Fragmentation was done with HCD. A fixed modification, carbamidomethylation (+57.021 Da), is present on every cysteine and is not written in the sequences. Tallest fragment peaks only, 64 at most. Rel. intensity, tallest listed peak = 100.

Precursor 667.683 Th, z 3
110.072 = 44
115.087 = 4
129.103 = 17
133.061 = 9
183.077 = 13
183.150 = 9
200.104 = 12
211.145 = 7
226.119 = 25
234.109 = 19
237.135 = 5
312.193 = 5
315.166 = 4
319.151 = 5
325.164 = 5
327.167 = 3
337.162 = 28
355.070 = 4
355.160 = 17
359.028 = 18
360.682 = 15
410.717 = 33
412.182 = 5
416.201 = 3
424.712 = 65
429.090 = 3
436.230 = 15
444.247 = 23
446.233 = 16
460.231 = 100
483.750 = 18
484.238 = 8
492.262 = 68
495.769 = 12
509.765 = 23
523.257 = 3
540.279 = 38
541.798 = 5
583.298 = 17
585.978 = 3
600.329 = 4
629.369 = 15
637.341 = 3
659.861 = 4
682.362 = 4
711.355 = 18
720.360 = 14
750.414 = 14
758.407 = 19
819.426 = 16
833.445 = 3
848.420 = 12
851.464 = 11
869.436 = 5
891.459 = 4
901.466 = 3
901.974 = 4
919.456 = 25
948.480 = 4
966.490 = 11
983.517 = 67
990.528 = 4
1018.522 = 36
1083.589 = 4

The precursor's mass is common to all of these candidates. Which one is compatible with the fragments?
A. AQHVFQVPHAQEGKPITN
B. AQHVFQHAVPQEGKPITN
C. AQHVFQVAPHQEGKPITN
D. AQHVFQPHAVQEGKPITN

Option B. A count of matched b and y ions gives 11 for A, 20 for B, 11 for C and 11 for D.

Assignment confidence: 0.99
Interpreted peaks:
* 110.072 = H immonium
* 133.061 = y1
* 183.077 = b2-17
* 183.150 = internal-PI-28
* 200.104 = b2
* 211.145 = internal-PI
* 226.119 = internal-PQ
* 234.109 = y2
* 237.135 = internal-HV
* 312.193 = internal-PIT
* 315.166 = internal-EGK
* 319.151 = b3-18
* 337.162 = b3
* 355.160 = internal-PQE
* 412.182 = internal-PQEG
* 416.201 = b7-17(2+)
* 424.712 = b7(2+)
* 436.230 = b4
* 444.247 = y4
* 460.231 = b8(2+)
* 483.750 = y9-17(2+)
* 492.262 = y9(2+)
* 509.765 = b9(2+)
* 540.279 = internal-PQEGK
* 541.798 = y10(2+)
* 583.298 = b5
* 629.369 = y6
* 711.355 = b6
* 758.407 = y7
* 848.420 = b7
* 869.436 = y8-17
* 891.459 = a8
* 901.466 = y16(2+)
* 901.974 = y16(2+)+i
* 919.456 = b8
* 966.490 = y9-17
* 983.517 = y9
* 990.528 = a9
* 1018.522 = b9